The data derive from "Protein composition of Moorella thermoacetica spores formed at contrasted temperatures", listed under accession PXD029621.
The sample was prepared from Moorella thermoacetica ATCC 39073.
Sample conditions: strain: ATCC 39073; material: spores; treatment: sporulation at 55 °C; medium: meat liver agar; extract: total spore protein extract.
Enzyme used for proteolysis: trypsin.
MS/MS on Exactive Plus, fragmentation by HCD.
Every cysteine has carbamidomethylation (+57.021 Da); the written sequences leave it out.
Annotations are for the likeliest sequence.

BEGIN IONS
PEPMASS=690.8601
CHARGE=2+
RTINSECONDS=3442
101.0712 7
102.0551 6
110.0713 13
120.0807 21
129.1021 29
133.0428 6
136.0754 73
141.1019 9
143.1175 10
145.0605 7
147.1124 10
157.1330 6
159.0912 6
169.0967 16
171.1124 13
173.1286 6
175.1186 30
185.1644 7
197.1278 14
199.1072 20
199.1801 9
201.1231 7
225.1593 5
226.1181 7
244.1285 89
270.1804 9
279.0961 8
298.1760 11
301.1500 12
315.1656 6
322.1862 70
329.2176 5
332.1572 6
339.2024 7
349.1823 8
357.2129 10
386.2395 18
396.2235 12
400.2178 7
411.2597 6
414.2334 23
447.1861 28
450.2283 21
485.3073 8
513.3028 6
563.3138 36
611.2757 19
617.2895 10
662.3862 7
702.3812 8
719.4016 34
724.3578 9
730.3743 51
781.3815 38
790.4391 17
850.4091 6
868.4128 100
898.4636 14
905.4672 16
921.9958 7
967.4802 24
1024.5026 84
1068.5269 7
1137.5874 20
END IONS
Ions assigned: {"175.1186": "y_1", "322.1862": "y_2", "611.2757": "y_5", "724.3578": "y_6", "781.3815": "y_7", "868.4128": "y_8", "967.4802": "y_9", "1024.5026": "y_10", "1137.5874": "y_11", "145.0605": "b_2", "244.1285": "b_3", "357.2129": "b_4", "414.2334": "b_5", "513.3028": "b_6", "850.4091": "y_8-H2O", "226.1181": "b_3-H2O", "339.2024": "b_4-H2O", "396.2235": "b_5-H2O", "329.2176": "a_4", "386.2395": "a_5", "485.3073": "a_6", "143.1175": "int(LG-CO)", "171.1124": "int(LG)", "173.1286": "int(LS-CO)", "201.1231": "int(LS)", "270.1804": "int(GVL)", "301.1500": "int(GVSG)", "120.0807": "immonium F"}
Rank 1: SGVLGVSGLSSDFR [0.50] / SGVLGVSGISSDFR [0.50]
These differ only by I and L, which have the same mass.